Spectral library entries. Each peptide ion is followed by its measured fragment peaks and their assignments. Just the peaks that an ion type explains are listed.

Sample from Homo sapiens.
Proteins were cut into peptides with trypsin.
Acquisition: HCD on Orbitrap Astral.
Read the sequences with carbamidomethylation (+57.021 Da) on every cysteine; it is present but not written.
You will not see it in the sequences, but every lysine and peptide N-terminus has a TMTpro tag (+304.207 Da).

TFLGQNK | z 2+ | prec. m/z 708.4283
305.216, Intensität 591 [intact tag]
406.261, Intensität 657 [b1]
446.241, Intensität 75 [int(FLGQ)]
451.320, Intensität 580 [y1]
525.333, Intensität 147 [a2]
535.323, Intensität 207 [b2-H2O]
553.331, Intensität 999 [b2]
565.362, Intensität 768 [y2]
638.419, Intensität 131 [a3]
648.399, Intensität 74 [b3-H2O]
666.416, Intensität 578 [b3]
676.393, Intensität 123 [y3-NH3]
693.418, Intensität 142 [y3]
695.440, Intensität 73 [a4]
699.425, Intensität 101 [precursor-H2O++]
705.423, Intensität 86 [b4-H2O]
723.436, Intensität 117 [b4]
733.413, Intensität 90 [y4-NH3]
750.442, Intensität 873 [y4]
851.493, Intensität 254 [b5]
863.523, Intensität 187 [y5]
937.538, Intensität 168 [a6]
965.542, Intensität 477 [b6]
993.575, Intensität 186 [y6-NH3]
1010.597, Intensität 337 [y6]
Match confidence: 99%

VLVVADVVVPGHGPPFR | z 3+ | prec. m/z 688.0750
110.071, Intensität 143 [imm H]
120.080, Intensität 53 [imm F]
155.080, Intensität 41 [int(PG)]
171.149, Intensität 45 [int(VV-CO)]
187.071, Intensität 22 [int(AD)]
195.088, Intensität 24 [int(GH)]
199.144, Intensität 38 [int(VV)]
286.139, Intensität 208 [int(VAD)]
292.139, Intensität 52 [int(PGH)]
349.162, Intensität 34 [int(PGHG)]
355.690, Intensität 75 [y6++]
384.200, Intensität 45 [y7++]
404.284, Intensität 140 [b1]
432.726, Intensität 175 [y8++]
499.263, Intensität 105 [y4-NH3]
516.291, Intensität 150 [y4]
517.366, Intensität 294 [b2]
556.290, Intensität 33 [y5-NH3]
573.315, Intensität 162 [y5]
588.441, Intensität 40 [a3]
616.436, Intensität 691 [b3]
693.345, Intensität 45 [y6-NH3]
710.378, Intensität 30 [y6]
715.504, Intensität 233 [b4]
750.363, Intensität 27 [y7-NH3]
767.396, Intensität 109 [y7]
786.542, Intensität 77 [b5]
847.420, Intensität 58 [y8-NH3]
864.445, Intensität 999 [y8]
901.565, Intensität 667 [b6]
963.518, Intensität 201 [y9]
1000.631, Intensität 111 [b7]
1062.582, Intensität 135 [y10]
1099.707, Intensität 62 [b8]
1161.660, Intensität 27 [y11]
1276.684, Intensität 55 [y12]
1347.719, Intensität 31 [y13]
1446.780, Intensität 22 [y14]
Match confidence: 99%